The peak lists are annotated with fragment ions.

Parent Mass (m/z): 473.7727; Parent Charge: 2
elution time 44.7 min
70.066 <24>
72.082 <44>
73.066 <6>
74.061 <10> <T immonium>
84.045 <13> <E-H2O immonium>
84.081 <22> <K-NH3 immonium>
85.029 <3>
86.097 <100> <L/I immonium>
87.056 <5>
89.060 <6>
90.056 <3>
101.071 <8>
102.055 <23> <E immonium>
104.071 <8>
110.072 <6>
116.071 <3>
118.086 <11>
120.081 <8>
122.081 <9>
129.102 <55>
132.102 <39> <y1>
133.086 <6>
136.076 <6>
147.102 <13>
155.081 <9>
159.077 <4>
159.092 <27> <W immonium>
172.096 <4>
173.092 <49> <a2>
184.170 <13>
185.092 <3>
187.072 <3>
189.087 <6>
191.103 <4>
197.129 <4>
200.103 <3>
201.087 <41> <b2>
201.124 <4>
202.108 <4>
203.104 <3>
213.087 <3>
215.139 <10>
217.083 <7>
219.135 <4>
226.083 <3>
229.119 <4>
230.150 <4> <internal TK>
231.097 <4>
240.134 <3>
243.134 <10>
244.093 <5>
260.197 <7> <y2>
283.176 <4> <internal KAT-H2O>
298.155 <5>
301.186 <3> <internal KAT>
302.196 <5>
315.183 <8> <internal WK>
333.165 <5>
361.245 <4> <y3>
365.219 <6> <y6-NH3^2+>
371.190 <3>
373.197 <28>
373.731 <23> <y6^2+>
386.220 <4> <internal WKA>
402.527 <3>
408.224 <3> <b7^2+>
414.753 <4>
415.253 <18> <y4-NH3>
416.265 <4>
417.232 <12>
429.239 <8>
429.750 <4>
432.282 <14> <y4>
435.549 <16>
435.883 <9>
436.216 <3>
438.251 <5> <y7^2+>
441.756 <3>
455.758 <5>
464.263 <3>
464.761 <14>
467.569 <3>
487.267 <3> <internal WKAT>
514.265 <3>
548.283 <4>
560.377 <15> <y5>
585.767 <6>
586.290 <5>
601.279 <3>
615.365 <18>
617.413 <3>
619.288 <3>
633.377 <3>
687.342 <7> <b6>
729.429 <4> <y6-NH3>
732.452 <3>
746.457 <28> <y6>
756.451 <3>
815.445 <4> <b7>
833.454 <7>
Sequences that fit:
1) AEWKATKL (confidence 0.99)
Molecular formula: C44H71N11O12
Error: +2.6 ppm
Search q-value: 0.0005
From protein: Phosducin-like protein 3 (PDCL3, Q9H2J4)
Residues: 80-87
Residues the ladder does not order: none

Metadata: The sample was prepared from Homo sapiens. The sample: strain: HMy2.C1R transfected with HLA-B*40:02; material: B lymphoblastoid cells; extract: HLA class I-bound peptides (W6/32 immunoaffinity, acid elution). No digest: the peptides were measured without adding a protease. These are HCD spectra acquired on Q Exactive.